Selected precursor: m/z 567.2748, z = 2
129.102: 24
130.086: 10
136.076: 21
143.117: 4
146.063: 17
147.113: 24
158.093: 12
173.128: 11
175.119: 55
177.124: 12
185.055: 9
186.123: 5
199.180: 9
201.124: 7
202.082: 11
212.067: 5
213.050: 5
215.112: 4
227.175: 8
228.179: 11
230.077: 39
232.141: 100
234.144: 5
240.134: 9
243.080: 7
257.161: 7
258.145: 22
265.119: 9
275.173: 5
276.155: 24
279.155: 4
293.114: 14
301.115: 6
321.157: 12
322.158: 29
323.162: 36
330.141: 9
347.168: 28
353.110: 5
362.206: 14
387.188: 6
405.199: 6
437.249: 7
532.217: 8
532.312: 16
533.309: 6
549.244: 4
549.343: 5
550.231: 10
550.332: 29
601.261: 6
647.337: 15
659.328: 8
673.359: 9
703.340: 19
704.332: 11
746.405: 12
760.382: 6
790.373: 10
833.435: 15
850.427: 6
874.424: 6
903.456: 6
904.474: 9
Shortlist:
  DNASVDGISQK | very strong, 99%
Modifications: none
Chemical formula: C45H76N14O20
Calculated monoisotopic mass: 1132.5360 Da
Mass error: -0.9 ppm
Explained intensity: 27%
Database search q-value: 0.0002
Protein: Nuclear pore complex protein Nup154 (A0A8R2LXZ4)
Residues: 798-808
Taxon: Bombyx mori
Peaks accounted for: {"147.113": "y1", "275.173": "y2", "362.206": "y3", "532.312": "y5", "647.337": "y6", "746.405": "y7", "833.435": "y8", "904.474": "y9", "230.077": "b2", "301.115": "b3", "129.102": "y1-H2O", "130.086": "y1-NH3", "257.161": "y2-H2O", "258.145": "y2-NH3", "212.067": "b2-H2O", "213.050": "b2-NH3", "202.082": "a2"}

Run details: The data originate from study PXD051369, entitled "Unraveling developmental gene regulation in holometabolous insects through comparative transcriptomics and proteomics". Source organism: Bombyx mori. The sample: material: whole animal; time: egg, freshly laid (white); stage: egg. The digest was prepared with trypsin. Peptides were fragmented with HCD and the spectra were recorded on Orbitrap Exploris 480.